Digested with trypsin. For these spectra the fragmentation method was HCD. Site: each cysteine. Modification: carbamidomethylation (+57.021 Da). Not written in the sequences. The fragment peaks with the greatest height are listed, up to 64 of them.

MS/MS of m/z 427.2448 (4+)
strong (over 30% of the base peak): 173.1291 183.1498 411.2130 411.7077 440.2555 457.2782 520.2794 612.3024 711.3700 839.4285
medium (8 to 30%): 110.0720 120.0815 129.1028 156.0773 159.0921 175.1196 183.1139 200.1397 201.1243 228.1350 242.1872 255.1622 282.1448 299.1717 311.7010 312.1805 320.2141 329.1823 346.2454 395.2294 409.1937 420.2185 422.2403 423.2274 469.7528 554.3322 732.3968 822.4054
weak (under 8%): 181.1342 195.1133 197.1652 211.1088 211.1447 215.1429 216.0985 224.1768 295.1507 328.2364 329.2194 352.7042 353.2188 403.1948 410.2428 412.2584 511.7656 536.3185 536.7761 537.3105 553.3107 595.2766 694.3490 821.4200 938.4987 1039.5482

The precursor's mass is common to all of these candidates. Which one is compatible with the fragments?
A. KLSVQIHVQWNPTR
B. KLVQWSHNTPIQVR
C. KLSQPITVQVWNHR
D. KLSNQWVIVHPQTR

Candidate C.

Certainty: near certain, 99%
Fragment matches:
110.0720: imm. H
159.0921: imm. W
173.1291: int(LS-CO)
175.1196: y(1)
183.1139: int(LS-H2O)
183.1498: int(PI-CO)
200.1397: int(VQ-CO)
201.1243: int(LS)
211.1447: int(PI)
216.0985: int(SQ)
224.1768: b(2)-H2O
228.1350: int(VQ)
242.1872: b(2)
295.1507: y(2)-NH3
312.1805: y(2)
329.1823: int(LSQ)
329.2194: b(3)
409.1937: y(3)-NH3
411.7077: y(6)-NH3^2
420.2185: y(6)^2
440.2555: b(4)-NH3
457.2782: b(4)
469.7528: y(7)^2
511.7656: y(8)-NH3^2
520.2794: y(8)^2
536.3185: b(5)-H2O
537.3105: b(5)-NH3
554.3322: b(5)
595.2766: y(4)-NH3
612.3024: y(4)
694.3490: y(5)-NH3
711.3700: y(5)
822.4054: y(6)-NH3
839.4285: y(6)
938.4987: y(7)
1039.5482: y(8)